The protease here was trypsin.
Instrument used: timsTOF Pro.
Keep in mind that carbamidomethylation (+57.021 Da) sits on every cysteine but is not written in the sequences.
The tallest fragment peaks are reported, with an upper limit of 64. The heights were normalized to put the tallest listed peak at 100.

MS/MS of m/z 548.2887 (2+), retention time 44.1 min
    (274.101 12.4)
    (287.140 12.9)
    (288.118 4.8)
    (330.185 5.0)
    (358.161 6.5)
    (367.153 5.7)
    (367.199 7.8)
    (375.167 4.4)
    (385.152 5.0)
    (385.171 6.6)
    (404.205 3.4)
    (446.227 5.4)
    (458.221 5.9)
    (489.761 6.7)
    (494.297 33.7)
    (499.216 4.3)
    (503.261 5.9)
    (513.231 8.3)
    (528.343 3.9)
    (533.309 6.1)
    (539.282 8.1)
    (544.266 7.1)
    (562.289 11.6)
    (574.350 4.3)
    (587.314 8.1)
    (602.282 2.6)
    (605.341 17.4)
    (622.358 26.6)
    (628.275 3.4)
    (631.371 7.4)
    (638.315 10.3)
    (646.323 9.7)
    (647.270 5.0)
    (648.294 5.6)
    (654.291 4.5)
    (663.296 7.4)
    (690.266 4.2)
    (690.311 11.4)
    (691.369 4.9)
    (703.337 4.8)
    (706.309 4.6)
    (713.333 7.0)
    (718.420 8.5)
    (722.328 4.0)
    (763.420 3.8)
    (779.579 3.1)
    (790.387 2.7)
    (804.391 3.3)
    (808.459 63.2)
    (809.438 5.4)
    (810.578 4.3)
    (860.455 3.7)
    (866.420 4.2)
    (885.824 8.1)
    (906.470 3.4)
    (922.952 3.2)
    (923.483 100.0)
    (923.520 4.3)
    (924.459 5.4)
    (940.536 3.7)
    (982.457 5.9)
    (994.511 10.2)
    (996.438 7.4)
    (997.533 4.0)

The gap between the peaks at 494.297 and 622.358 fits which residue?
The spacing comes out at 128.061. That corresponds to glutamine (Q), residue mass 128.059.

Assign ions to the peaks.
494.297 (y4); 622.358 (y5); 808.459 (y7); 923.483 (y8); 994.511 (y9); 288.118 (b3); 602.282 (b6); 605.341 (y5-NH3); 906.470 (y8-NH3); 539.282 (prec-H2O^2); 274.101 (int ADS)

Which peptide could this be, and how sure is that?
TADSVQFSIK (0.99)

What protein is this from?
Aminopeptidase (SAMN05444388_11423, A0A1M5UJM0), residues 493 to 502.